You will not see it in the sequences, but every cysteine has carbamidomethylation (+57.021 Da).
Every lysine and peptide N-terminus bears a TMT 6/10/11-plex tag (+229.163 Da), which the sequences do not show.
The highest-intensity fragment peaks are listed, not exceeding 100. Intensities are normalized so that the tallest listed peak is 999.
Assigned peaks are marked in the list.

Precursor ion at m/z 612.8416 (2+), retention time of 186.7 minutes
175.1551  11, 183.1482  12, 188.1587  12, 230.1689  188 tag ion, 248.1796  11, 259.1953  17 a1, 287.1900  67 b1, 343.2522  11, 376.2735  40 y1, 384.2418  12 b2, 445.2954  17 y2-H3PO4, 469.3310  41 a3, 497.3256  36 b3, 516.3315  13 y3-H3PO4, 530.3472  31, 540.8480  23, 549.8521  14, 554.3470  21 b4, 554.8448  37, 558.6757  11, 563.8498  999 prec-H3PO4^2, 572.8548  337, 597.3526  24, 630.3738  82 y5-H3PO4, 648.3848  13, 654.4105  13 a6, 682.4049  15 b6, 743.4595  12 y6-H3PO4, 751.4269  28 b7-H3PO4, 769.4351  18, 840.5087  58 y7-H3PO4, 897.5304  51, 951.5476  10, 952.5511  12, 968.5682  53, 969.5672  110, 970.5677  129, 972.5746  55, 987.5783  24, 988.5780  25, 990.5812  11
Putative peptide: GPIGGAS(ph)K
Posterior probability: 99%
Theoretical neutral mass: 1223.6681 Da
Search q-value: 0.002
Protein's organism: Chlamydomonas reinhardtii
Stretches of unproven order: G5-A6

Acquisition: The material is from Chlamydomonas reinhardtii. Recorded for this sample: method: TMT 6-plex, Q Exactive Plus. The protease used was trypsin. The peptide ions were fragmented by HCD.